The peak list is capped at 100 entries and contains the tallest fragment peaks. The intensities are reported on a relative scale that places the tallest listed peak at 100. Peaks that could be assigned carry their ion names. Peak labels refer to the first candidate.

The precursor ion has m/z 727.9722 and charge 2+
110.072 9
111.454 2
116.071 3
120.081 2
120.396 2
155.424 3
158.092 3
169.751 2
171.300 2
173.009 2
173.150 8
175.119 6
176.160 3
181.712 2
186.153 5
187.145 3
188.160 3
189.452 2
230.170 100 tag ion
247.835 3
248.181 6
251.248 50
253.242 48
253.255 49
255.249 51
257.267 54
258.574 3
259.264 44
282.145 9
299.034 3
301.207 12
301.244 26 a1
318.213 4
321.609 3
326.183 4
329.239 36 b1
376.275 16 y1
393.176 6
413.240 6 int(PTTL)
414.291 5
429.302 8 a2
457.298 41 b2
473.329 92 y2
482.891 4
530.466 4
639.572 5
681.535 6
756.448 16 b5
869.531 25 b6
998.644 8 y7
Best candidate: (tmt)-VQPTTLIPK(tmt)
Probability: 0.98
Competing matches: none
Modifications: a TMT 6/10/11-plex tag on the N-terminus and a TMT 6/10/11-plex tag on K9
Chemical formula: C62[13C]8H121N13[15N]2O17
Calculated mass: 1453.9274 Da
Share of listed intensity explained: 46%
Cleavages seen: 6 of 8
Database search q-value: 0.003
Organism: Pisum sativum
Residues whose order the peaks leave open: P3-T5

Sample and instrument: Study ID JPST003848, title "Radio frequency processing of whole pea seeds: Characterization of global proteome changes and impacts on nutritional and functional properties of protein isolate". Sample from Lathyrus oleraceus subsp. oleraceus. Recorded for this sample: material: seed protein isolate. Digestion was done with trypsin. The spectra were recorded on Q Exactive.